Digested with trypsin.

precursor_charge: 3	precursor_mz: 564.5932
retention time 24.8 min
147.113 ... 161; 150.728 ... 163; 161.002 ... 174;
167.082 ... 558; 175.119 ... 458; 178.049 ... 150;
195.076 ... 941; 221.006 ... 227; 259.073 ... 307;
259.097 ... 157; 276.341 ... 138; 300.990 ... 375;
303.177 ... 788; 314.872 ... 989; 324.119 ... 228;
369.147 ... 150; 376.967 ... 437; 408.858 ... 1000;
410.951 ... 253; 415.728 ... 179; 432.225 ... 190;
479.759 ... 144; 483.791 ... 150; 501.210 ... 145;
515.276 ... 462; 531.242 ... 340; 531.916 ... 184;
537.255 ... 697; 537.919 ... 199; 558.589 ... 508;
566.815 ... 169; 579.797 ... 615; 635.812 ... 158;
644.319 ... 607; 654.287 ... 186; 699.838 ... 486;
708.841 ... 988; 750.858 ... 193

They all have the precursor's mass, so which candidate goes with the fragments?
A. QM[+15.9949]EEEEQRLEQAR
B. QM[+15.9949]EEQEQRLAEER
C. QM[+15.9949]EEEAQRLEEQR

The answer is C. Matched ions (b and y): 5 for A, 4 for B and 9 for C.

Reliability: high, 99%
Peak assignments:
708.841 → y11^2
303.177 → y2
579.797 → y9^2
644.319 → y10^2
558.589 → parent-H2O^3
699.838 → y11-H2O^2
515.276 → y8^2
175.119 → y1
259.073 → b2-NH3
432.225 → y3
415.728 → y6^2
635.812 → y10-NH3^2
479.759 → y7^2